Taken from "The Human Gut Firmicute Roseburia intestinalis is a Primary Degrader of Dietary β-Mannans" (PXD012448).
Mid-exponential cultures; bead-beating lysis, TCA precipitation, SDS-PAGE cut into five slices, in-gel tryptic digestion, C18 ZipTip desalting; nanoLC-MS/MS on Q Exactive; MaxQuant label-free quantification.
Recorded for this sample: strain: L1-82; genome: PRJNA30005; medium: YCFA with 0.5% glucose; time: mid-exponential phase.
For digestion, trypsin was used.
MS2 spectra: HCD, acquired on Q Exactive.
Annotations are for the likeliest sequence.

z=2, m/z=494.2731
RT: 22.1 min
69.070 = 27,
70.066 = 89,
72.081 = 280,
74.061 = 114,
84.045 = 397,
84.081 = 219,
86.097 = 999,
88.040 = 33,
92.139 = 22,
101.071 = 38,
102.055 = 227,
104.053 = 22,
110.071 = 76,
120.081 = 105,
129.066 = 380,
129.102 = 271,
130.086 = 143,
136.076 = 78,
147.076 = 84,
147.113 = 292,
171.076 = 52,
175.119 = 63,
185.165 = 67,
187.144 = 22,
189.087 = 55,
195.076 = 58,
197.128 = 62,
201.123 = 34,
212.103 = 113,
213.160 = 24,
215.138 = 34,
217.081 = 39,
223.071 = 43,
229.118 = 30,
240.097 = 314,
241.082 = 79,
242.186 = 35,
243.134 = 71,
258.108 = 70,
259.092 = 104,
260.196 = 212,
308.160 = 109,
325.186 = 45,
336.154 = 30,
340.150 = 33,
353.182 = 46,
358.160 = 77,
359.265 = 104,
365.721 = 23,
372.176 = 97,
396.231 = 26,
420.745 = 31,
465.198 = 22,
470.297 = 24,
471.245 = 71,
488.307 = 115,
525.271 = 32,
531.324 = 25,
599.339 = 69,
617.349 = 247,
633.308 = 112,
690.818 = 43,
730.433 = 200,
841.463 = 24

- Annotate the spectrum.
    147.113 y1+ +K
  260.196 y2+ +L
  359.265 y3+ +V
  488.307 y4+ +E
  617.349 y5+ +E
  730.433 y6+ +I
  365.721 y6++
  258.108 b2+ +EQ
  129.102 y1-H2O+
  130.086 y1-NH3+
  242.186 y2-H2O+
  470.297 y4-H2O+
  599.339 y5-H2O+
  841.463 y7-NH3+
  420.745 y7-H2O++
  240.097 b2-H2O+
  241.082 b2-NH3+
  353.182 b3-H2O+
  102.055 a1+
  185.165 internal VL-CO
  201.123 internal EV-CO
  213.160 internal VL
  215.138 internal IE-CO
  229.118 internal EV
  243.134 internal IE
  259.092 internal EE
  340.150 internal EEV-H2O
  358.160 internal EEV
  372.176 internal IEE
  471.245 internal IEEV
  72.081 imm. V
  84.045 imm. E-H2O
  84.081 imm. K-NH3
  86.097 imm. L/I
  101.071 imm. Q

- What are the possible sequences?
  EQIEEVLK
Confidence in the match: 99%
Runners-up: none close

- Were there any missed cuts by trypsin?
  Zero missed sites.

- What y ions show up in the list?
  y1, y2, y3, y4, y5 and y6.

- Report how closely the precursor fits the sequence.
  Using the theoretical m/z of 494.2715, one obtains an error of +3.3 ppm.